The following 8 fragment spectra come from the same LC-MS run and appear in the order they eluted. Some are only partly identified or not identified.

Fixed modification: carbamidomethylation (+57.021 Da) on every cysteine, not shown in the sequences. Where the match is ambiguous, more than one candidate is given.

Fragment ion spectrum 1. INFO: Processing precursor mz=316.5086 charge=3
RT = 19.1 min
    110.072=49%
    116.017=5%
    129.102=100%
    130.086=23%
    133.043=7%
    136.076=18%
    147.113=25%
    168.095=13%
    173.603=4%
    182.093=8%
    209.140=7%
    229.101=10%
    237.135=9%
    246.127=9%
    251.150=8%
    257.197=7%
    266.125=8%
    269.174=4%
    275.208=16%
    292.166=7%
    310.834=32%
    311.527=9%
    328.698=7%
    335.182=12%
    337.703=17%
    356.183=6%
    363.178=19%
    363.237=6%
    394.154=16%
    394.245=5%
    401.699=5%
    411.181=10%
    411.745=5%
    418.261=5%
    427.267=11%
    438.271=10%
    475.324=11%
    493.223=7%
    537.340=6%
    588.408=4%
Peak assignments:
y1	147.113
y2	275.208
y3	438.271
y4	537.340
y4(2+)	269.174
y5(2+)	337.703
y6(2+)	394.245
b3	411.181
y1-18	129.102
y1-17	130.086
y2-18	257.197
a1	133.043
a2	246.127
parent-17(3+)	310.834
internal HV-28	209.140
internal HV	237.135
internal IH	251.150
internal YK	292.166
imm(H)	110.072
imm(Y)	136.076
First choice: CIHVYKK, probability 0.99
PTMs: only the fixed ones
Precursor mass error: -2.0 ppm
Bonds covered: 6 of 6
From protein: Large ribosomal subunit protein uL14m (MRPL14, Q6P1L8)
Protein positions: 57-63
Observed mass: 946.504 Da

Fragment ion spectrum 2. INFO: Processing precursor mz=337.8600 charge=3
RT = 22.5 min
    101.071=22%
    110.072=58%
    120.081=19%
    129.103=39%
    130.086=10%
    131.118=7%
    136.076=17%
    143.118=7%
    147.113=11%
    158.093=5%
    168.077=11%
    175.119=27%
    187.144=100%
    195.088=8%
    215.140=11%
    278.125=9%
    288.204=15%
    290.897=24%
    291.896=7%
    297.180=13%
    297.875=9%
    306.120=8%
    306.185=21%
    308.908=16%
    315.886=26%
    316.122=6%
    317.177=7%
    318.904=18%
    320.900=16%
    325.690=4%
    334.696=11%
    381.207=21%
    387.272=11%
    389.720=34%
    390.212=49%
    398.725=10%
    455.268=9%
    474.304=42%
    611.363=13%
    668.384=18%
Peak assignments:
y1	175.119
y2	288.204
y3	387.272
y4	474.304
y5	611.363
y5(2+)	306.185
y6	668.384
y6(2+)	334.696
y7(2+)	398.725
y8(2+)	455.268
b2	215.140
y1-17	158.093
y5-18(2+)	297.180
y6-18(2+)	325.690
y7-18(2+)	389.720
y7-17(2+)	390.212
a2	187.144
internal GH	195.088
imm(Q)	101.071
imm(H)	110.072
First choice: TLQGHSVIR selected as M+1, probability 0.90
PTMs: none
Bonds covered: 8 of 8
From protein: Transcriptional repressor p66-beta (GATAD2B, Q8WXI9)
Protein positions: 241-249
Observed mass: 1010.558 Da (M+1 peak)

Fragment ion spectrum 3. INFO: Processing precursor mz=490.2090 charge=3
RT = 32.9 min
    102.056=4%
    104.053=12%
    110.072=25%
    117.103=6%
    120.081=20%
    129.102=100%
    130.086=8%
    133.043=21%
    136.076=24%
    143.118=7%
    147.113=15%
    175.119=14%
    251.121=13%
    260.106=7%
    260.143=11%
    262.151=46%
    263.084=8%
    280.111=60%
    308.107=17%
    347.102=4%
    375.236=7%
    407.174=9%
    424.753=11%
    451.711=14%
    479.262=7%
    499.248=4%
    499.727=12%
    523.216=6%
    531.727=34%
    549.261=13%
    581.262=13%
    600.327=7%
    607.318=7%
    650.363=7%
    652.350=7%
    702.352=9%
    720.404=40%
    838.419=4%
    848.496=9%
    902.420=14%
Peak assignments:
y1	175.119
y2	262.151
y3	375.236
y8	902.420
y8(2+)	451.711
y9(2+)	531.727
y10(2+)	581.262
b2	308.107
b3	407.174
y6-64	652.350
y8-64	838.419
y9-64(2+)	499.727
y9-17(2+)	523.216
y10-64(2+)	549.261
a1	133.043
a2	280.111
internal VC	260.106
internal CGE	347.102
imm(E)	102.056
imm(M)	104.053
imm(H)	110.072
imm(F)	120.081
First choice: CFVCGEM(ox)GHLSR, probability 0.99
PTMs: oxidation on M7
Precursor mass error: -0.4 ppm
Bonds covered: 6 of 11
From protein: Zinc finger CCHC domain-containing protein 9 (ZCCHC9, Q8N567)
Protein positions: 186-197
Observed mass: 1467.605 Da

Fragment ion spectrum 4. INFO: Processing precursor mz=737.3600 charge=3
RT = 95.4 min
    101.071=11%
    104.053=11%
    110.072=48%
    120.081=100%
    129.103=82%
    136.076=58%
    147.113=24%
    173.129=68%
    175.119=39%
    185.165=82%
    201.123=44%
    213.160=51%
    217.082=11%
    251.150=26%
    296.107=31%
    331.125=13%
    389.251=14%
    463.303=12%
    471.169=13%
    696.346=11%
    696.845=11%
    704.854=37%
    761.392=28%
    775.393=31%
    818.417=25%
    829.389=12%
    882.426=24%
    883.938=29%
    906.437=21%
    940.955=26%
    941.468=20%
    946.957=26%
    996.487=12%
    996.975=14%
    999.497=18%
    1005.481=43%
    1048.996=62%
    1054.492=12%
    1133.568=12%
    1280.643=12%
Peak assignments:
y1	175.119
y3	389.251
y9	1133.568
y10	1280.643
y11(2+)	704.854
y12(2+)	761.392
y13(2+)	818.417
y14(2+)	883.938
y15(2+)	940.955
y16(2+)	1005.481
y17(2+)	1048.996
b2	201.123
y11-17(2+)	696.346
y16-17(2+)	996.975
a2	173.129
internal SE	217.082
internal SEN	331.125
imm(Q)	101.071
imm(M)	104.053
imm(F)	120.081
y11-17(2+) iso1	696.845
First choice: ISENMNLQFENQMNKTIR, probability 0.99
PTMs: none
Precursor mass error: -1.7 ppm
Bonds covered: 11 of 17
From protein: Cell division cycle and apoptosis regulator protein 1 (CCAR1, Q8IX12)
Protein positions: 1099-1116
Observed mass: 2209.058 Da

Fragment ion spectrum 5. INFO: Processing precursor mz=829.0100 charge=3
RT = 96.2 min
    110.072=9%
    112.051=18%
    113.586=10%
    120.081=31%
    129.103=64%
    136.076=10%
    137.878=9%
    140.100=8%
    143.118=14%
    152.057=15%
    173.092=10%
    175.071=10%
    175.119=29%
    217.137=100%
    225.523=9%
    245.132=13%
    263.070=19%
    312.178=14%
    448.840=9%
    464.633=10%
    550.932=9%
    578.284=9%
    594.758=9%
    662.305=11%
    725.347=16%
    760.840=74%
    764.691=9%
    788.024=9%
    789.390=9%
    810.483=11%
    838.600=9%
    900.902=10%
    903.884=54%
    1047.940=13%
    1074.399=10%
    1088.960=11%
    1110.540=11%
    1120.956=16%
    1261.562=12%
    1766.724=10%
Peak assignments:
y1	175.119
y2	312.178
y4	578.284
y5	725.347
y11(2+)	760.840
y14(2+)	903.884
y18(2+)	1120.956
b2	245.132
y18-64(2+)	1088.960
a2	217.137
internal TA	173.092
internal M(ox)D	263.070
imm(H)	110.072
imm(F)	120.081
imm(Y)	136.076
First choice: MIM(ox)DTAGNDPYCFVEFHEHR, probability 0.90
PTMs: oxidation on M3
Precursor mass error: -8.7 ppm
Bonds covered: 7 of 19
From protein: Cytotoxic granule associated RNA binding protein TIA1 (TIA1, P31483)
Protein positions: 38-57
Observed mass: 2484.008 Da

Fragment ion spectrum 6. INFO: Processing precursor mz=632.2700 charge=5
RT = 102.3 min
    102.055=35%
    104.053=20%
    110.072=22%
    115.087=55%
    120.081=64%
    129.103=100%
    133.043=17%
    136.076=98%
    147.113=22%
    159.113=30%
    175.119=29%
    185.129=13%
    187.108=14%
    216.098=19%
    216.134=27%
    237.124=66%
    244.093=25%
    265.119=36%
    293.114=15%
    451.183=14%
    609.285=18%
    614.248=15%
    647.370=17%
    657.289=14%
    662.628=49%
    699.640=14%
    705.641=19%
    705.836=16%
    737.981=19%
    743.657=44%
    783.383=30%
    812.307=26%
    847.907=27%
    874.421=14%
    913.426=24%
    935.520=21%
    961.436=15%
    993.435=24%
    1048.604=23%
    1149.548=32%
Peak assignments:
y1	175.119
y12(2+)	783.383
y13(2+)	847.907
y14(2+)	913.426
y14(3+)	609.285
y15(2+)	993.435
y15(3+)	662.628
y16(3+)	705.641
y17(3+)	743.657
b2	265.119
b4	451.183
b5	614.248
y15-64(2+)	961.436
b7-18	812.307
a2	237.124
internal SV-28	159.113
internal SV	187.108
internal NE-28	216.098
internal NE	244.093
internal YE	293.114
imm(E)	102.055
imm(M)	104.053
imm(H)	110.072
imm(C(cam))	133.043
imm(Y)	136.076
First choice: TYADYESVNECMEGVCKM(ox)YEEHLKR, probability 0.90
PTMs: oxidation on M18
Precursor mass error: -5.1 ppm
Bonds covered: 10 of 24
From protein: Enhancer of rudimentary homolog (ERH, P84090)
Protein positions: 18-42
Observed mass: 3156.314 Da

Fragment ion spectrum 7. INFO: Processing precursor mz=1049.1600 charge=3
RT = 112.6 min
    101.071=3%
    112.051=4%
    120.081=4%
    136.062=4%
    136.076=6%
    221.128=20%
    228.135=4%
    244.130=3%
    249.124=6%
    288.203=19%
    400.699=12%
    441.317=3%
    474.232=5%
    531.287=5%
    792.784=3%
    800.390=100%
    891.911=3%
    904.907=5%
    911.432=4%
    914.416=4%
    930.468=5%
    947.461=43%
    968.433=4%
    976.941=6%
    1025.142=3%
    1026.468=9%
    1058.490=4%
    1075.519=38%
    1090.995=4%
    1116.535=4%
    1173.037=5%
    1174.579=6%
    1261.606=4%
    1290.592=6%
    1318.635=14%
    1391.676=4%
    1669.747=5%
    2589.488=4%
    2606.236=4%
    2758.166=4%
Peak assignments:
y2	288.203
y4	531.287
y7	800.390
y7(2+)	400.699
y8	947.461
y8(2+)	474.232
y9	1075.519
y10	1174.579
y11	1261.606
y12	1318.635
b2	249.124
b9	930.468
b11	1116.535
b13	1290.592
b23(2+)	1173.037
y9-17	1058.490
b18-18(2+)	904.907
b20-18(2+)	976.941
b21-18(2+)	1026.468
b22-17(2+)	1090.995
a2	221.128
internal VQ	228.135
internal GSV	244.130
imm(Q)	101.071
imm(F)	120.081
imm(Y)	136.076
First choice: TFSGSLSHLGESSSYQGTGSVQFPGDQDLR selected as M+1, probability 0.90
PTMs: none
Bonds covered: 12 of 29
From protein: Cyclin-dependent kinase 12 (CDK12, Q9NYV4)
Protein positions: 1375-1404
Observed mass: 3144.458 Da (M+1 peak)

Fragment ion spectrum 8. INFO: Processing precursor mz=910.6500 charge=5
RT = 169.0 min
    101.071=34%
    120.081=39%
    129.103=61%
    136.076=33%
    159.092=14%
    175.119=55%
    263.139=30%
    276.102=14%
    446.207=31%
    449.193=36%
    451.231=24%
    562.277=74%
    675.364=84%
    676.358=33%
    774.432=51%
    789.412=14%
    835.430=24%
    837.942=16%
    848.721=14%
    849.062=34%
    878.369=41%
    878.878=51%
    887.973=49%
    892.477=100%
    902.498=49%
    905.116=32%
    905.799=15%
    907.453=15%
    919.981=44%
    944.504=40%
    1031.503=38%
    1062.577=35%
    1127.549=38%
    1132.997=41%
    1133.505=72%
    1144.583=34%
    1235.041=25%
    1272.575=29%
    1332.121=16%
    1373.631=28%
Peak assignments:
y1	175.119
y3	449.193
y4	562.277
y5	675.364
y6	774.432
y7	902.498
y15(2+)	887.973
y16(2+)	944.504
b19(2+)	1133.505
imm(Q)	101.071
imm(F)	120.081
First choice: SEMTPEELQKREEEEFN(deam)TGPLSVLTQSVKNNTQVLINCR, probability 0.30 / SEMTPEELQ(deam)KREEEEFNTGPLSVLTQSVKNNTQVLINCR, probability 0.15 / SEMTPEELQKREEEEFNTGPLSVLTQSVKNNTQVLINCR selected as M+1, probability 0.10 / none of these, probability 0.45
Observed mass: 4548.214 Da

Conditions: Taxon: Homo sapiens. The sample: strain: K562; material: nuclear fraction; extract: total protein; method: nanoLC-MS/MS Q Exactive Plus, data-dependent. The proteins were cleaved with trypsin. Fragmentation was done with HCD.